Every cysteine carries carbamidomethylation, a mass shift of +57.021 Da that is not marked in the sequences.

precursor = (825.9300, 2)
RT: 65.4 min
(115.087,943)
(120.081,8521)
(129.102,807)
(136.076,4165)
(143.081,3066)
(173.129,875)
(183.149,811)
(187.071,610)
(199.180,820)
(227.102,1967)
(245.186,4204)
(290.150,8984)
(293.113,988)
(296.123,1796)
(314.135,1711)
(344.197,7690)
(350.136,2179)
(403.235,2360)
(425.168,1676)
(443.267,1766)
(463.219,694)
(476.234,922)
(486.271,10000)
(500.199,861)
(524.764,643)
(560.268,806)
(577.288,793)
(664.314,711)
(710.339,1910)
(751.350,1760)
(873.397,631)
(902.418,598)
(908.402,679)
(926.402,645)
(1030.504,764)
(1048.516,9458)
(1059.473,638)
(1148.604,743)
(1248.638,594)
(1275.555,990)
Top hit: (carb)-VFLTVPSLSSTAEEK [0.99]
PTMs: carbamylation on the N-terminus | Formula: C73H119N17O26 | Monoisotopic mass: 1649.8512 Da | Precursor error: -3.5 ppm | Matched intensity: 55% | Bonds covered: 8 of 14 | From protein: Laminin subunit alpha-4 (LAMA4, Q16363) | Measured neutral mass: 1649.845 Da
Interpreted peaks:
| m/z | ion |
|---|---|
| 486.271 | b4-H2O |
| 1048.516 | y10 |
| 290.150 | b2 |
| 120.081 | imm(F) |
| 143.081 | b1 |
| 403.235 | b3 |
| 751.350 | y7 |
| 115.087 | a1 |
| 476.234 | y4 |
| 129.102 | y1-H2O |
| 577.288 | y5 |
| 1030.504 | y10-H2O |
| 664.314 | y6 |
| 524.764 | y10^2 |
| 1248.638 | y12 |

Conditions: Biological source: Homo sapiens. The digest was prepared with trypsin. Fragmented using HCD.